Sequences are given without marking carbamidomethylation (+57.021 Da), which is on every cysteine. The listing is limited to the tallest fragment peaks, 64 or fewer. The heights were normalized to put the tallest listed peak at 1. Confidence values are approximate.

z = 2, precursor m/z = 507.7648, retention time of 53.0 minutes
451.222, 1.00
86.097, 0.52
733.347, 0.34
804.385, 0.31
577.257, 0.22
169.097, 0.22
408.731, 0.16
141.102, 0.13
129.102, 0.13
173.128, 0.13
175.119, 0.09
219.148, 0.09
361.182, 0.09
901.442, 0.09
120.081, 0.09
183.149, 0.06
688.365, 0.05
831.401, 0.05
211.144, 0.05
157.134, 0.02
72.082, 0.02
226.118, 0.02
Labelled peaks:
451.222  y(9)(2+)
86.097  imm(L/I)
733.347  y(7)
804.385  y(8)
577.257  y(5)
169.097  internal-PA
141.102  internal-PA-CO
175.119  y(1)
361.182  y(3)
901.442  y(9)
183.149  a(2)
211.144  b(2)
72.082  imm(V)
226.118  internal-PAG
Proposed peptide: IPAGVTDGER
Match probability: 99%
Precursor mass error: +0.9 ppm; Intensity explained: 82%; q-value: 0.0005; Source protein: Curved DNA-binding protein (cbpA, Q88DH7); Neutral mass: 1013.515 Da; Order taken from the database: G4-V5, T6-D7, G8-E9

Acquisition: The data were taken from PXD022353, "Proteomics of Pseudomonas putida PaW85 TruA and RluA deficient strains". The sample was obtained from Pseudomonas putida KT2440. Protease: trypsin. MS used: LTQ Orbitrap XL.